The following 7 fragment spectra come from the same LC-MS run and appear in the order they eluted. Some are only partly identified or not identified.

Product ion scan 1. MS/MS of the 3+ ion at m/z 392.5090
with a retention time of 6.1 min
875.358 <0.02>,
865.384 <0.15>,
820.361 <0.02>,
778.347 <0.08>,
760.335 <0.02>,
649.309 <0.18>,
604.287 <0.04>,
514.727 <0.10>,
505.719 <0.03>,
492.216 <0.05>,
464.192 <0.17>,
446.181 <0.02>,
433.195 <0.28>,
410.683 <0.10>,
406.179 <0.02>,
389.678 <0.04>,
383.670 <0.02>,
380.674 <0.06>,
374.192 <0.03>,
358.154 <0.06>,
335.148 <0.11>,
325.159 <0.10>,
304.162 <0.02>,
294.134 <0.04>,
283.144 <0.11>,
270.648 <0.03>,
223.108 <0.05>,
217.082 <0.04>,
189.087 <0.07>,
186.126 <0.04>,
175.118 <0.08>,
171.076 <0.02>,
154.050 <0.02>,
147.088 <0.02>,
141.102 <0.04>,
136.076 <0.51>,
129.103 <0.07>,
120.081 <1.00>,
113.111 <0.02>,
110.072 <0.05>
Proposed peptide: FYSEK[Carbamidomethyl]EC[Carbamidomethyl]R
How sure: moderate
Peaks accounted for:
ion	m/z
y1	175.118
y2	335.148
y3	464.192
y4	649.309
y4 2+	325.159
y5	778.347
y5 2+	389.678
y6	865.384
y6 2+	433.195
y7 2+	514.727
y3-H2O	446.181
y5-H2O	760.335
y5-H2O 2+	380.674
y7-H2O 2+	505.719
a2	283.144
SE-CO internal	189.087
SE internal	217.082
imm. F	120.081
imm. Y	136.076

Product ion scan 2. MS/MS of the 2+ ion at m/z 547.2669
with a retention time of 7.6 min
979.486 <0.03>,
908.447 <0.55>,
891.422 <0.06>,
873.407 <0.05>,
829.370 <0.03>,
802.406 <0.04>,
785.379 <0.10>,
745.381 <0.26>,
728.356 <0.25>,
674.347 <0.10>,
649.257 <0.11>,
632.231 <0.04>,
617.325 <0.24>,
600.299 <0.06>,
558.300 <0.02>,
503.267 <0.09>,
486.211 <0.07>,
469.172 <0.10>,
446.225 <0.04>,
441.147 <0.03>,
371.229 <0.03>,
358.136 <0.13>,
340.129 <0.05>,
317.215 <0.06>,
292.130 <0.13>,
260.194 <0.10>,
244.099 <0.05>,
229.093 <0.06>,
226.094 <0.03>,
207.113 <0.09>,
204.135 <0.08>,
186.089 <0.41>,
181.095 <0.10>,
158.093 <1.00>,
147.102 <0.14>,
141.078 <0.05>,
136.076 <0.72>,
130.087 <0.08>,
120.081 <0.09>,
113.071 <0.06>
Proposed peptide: no confident match

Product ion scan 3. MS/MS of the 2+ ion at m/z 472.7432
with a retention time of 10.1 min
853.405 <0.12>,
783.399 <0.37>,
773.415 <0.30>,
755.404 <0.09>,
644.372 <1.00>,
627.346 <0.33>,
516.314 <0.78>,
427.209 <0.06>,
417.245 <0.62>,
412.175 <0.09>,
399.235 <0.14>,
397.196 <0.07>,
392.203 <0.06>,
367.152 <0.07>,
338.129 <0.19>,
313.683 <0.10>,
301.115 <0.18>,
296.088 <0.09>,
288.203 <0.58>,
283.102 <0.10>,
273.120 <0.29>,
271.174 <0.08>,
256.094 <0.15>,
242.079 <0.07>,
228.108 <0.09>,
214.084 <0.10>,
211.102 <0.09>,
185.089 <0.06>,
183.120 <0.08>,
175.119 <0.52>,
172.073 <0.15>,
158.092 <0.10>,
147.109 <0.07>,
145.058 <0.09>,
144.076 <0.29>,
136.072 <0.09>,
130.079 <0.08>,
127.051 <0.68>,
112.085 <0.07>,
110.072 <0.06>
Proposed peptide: [Carbamidomethyl]-NEQVEIR
How sure: high
Monoisotopic mass: 943.4723 Da; Mass error: -0.5 ppm; Intensity explained: 66%; Bond coverage: 6 of 6; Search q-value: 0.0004
Peaks accounted for:
ion	m/z
y1	175.119
y2	288.203
y3	417.245
y4	516.314
y5	644.372
y6	773.415
b1	172.073
b2	301.115
y1-NH3	158.092
y2-NH3	271.174
y3-H2O	399.235
y5-NH3	627.346
y5-H2O 2+	313.683
y6-H2O	755.404
b2-H2O	283.102
a1	144.076
a2	273.120

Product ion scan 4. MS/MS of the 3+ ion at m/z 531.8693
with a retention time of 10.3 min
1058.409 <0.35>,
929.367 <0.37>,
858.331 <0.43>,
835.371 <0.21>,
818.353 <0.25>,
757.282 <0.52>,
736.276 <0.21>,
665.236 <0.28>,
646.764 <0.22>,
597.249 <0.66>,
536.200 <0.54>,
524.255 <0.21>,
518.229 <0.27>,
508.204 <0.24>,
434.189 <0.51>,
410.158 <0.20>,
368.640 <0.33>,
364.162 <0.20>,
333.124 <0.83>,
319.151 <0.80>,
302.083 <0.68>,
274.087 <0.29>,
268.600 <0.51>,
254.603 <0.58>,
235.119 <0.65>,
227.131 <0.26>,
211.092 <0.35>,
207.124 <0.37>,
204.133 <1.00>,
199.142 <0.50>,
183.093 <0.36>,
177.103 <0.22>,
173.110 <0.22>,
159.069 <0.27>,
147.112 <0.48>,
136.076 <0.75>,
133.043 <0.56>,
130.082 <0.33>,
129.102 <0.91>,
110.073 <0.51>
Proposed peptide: [Delta:H(2)C(2)]-C[Carbamidomethyl]DPHEATC[Carbamidomethyl]YDDGK
How sure: high
Monoisotopic mass: 1592.5872 Da; Mass error: -0.7 ppm; Intensity explained: 68%; Bond coverage: 9 of 12; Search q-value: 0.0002; Protein's organism: Homo sapiens
Peaks accounted for:
ion	m/z
y1	147.112
y2	204.133
y4	434.189
y5	597.249
y6	757.282
y7	858.331
y8	929.367
y9	1058.409
y11 2+	646.764
b2	302.083
b4 2+	268.600
b5	665.236
b5 2+	333.124
b6	736.276
b6 2+	368.640
y1-H2O	129.102
b7-H2O 2+	410.158
a2	274.087
PH-CO internal	207.124
PH internal	235.119
PHE internal	364.162
imm. H	110.073
imm. C(cam)	133.043
imm. Y	136.076

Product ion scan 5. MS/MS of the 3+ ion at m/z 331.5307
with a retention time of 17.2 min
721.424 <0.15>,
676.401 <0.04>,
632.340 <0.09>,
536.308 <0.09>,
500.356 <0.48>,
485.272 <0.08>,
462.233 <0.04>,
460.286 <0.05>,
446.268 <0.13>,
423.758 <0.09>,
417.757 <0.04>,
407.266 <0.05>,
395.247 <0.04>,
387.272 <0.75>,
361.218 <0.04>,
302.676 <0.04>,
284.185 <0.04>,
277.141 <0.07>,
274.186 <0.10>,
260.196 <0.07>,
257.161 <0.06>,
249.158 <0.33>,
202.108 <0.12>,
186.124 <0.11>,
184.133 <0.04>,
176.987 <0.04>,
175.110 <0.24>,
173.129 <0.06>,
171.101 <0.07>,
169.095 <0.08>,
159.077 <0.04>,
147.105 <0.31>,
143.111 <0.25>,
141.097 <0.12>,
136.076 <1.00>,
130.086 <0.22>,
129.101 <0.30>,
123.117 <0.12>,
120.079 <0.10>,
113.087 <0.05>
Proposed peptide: TGLK[Carbamidomethyl]EFLK
How sure: moderate
Peaks accounted for:
ion	m/z
y2	260.196
y3	407.266
y4	536.308
y5	721.424
y5 2+	361.218
y6 2+	417.757
y7 2+	446.268
b2	159.077
y1-H2O	129.101
y1-NH3	130.086
imm. F	120.079

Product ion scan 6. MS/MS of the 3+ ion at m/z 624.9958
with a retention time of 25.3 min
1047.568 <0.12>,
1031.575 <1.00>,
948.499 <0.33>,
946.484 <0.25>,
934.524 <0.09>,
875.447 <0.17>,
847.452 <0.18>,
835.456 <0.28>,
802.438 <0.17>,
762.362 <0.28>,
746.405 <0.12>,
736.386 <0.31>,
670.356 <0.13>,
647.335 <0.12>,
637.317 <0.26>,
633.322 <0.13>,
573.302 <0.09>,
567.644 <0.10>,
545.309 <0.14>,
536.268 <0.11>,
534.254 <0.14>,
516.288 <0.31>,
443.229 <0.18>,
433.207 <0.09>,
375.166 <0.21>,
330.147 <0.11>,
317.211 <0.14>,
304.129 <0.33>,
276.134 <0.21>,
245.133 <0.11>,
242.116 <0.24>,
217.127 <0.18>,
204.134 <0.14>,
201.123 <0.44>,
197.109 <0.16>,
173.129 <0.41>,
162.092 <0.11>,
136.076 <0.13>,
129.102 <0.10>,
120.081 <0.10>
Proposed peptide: [Carbamidomethyl]-DPPFASGLPVVVTHSHR
How sure: very low
Peaks accounted for:
ion	m/z
y4	536.268
y5	637.317
y6	736.386
y7	835.456
y8	934.524
y9	1031.575
y9 2+	516.288
y15 2+	802.438
y16 3+	567.644
a2	242.116
PFASGL internal	573.302
imm. F	120.081

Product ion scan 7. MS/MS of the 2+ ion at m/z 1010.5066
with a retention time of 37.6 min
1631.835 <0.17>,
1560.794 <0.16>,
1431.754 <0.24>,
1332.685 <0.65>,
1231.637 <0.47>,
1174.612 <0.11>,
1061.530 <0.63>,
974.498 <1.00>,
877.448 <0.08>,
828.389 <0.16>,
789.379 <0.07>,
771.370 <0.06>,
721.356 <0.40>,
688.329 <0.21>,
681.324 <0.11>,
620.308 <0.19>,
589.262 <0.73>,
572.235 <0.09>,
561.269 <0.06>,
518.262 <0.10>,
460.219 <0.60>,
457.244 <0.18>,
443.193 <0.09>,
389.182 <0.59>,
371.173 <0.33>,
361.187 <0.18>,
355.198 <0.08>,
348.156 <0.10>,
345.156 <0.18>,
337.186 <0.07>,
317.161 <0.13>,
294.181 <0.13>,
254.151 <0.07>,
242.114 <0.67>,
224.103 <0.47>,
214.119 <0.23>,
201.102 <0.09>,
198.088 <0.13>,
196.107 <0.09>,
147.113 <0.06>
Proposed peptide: [Delta:H(2)C(2)]-NTFAEVTGLSPGVTYYFK
How sure: high
Monoisotopic mass: 2018.9989 Da; Mass error: -0.1 ppm; Intensity explained: 93%; Bond coverage: 15 of 17; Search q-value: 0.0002; Protein's organism: Homo sapiens
Peaks accounted for:
ion	m/z
y1	147.113
y2	294.181
y3	457.244
y4	620.308
y5	721.356
y7	877.448
y8	974.498
y9	1061.530
y10	1174.612
y11	1231.637
y12	1332.685
y13	1431.754
y14	1560.794
y15	1631.835
b2	242.114
b3	389.182
b4	460.219
b5	589.262
b6	688.329
b7	789.379
b2-H2O	224.103
b3-H2O	371.173
b4-NH3	443.193
b5-NH3	572.235
b7-H2O	771.370
b8-H2O	828.389
a2	214.119
a3	361.187
a5	561.269
PGV internal	254.151
FAE internal	348.156
GLSP internal	355.198
PGVTY internal	518.262
PGVTYY internal	681.324

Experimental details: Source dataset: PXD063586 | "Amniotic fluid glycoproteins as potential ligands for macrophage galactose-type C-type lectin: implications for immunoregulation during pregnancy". Sample organism: Homo sapiens. Conditions of this sample: material: amniotic fluid. Digestion was done with trypsin. The peptides were measured on Orbitrap Exploris 480.